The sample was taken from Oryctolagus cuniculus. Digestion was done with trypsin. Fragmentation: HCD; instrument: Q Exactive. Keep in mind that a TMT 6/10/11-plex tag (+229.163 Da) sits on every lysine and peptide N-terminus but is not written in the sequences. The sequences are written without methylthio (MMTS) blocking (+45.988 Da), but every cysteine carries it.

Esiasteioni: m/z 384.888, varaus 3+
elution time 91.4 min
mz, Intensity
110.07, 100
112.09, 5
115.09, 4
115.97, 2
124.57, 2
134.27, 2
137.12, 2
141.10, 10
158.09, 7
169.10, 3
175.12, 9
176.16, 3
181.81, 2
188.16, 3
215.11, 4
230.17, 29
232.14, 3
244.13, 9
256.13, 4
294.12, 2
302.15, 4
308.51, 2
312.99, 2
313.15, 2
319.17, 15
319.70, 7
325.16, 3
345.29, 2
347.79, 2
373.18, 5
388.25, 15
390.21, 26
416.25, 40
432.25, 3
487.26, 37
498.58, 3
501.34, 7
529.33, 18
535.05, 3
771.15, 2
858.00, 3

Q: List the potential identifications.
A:
#1 WIHPASGR (near certain)

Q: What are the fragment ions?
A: imm H = 110.07, imm R-NH3 = 112.09, int. PA-CO = 141.10, y1-NH3 = 158.09, int. PA = 169.10, y1 = 175.12, y2-NH3 = 215.11, cleaved tag = 230.17, y2 = 232.14, y5++ = 244.13, int. PAS = 256.13, y3-NH3 = 302.15, int. PASG = 313.15, y3 = 319.17, y4-NH3 = 373.18, a1 = 388.25, y4 = 390.21, b1 = 416.25, y5 = 487.26, a2 = 501.34, b2 = 529.33

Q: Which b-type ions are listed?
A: b1 and b2.

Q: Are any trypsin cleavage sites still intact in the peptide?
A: Zero.

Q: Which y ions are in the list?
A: y1, y2, y3, y4 and y5.